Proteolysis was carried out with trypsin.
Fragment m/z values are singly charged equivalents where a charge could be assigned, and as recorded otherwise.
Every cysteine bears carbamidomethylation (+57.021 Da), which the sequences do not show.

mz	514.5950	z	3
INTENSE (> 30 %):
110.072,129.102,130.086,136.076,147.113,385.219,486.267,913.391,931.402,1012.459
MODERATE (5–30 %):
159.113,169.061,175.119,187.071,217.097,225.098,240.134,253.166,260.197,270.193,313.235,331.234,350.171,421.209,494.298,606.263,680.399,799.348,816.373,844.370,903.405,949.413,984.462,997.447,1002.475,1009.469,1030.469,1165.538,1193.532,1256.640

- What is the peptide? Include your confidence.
  EGVSHNTHSVYAIK (0.99)

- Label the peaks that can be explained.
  {"110.07": "H immonium", "129.10": "y1-H2O", "130.09": "y1-NH3", "136.08": "Y immonium", "147.11": "y1", "169.06": "b2-H2O", "187.07": "b2", "225.10": "internal SH", "260.20": "y2", "331.23": "y3", "350.17": "internal SVY", "421.21": "internal SVYA", "494.30": "y4", "606.26": "b6-H2O", "680.40": "y6", "844.37": "b8-H2O", "931.40": "b9-H2O", "949.41": "b9", "1030.47": "b10-H2O", "1193.53": "b11-H2O", "1256.64": "y11"}

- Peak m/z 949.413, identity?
  m/z 949.413 is assigned as b9, that is, the first 9 residues (EGVSHNTHS), charge 1+.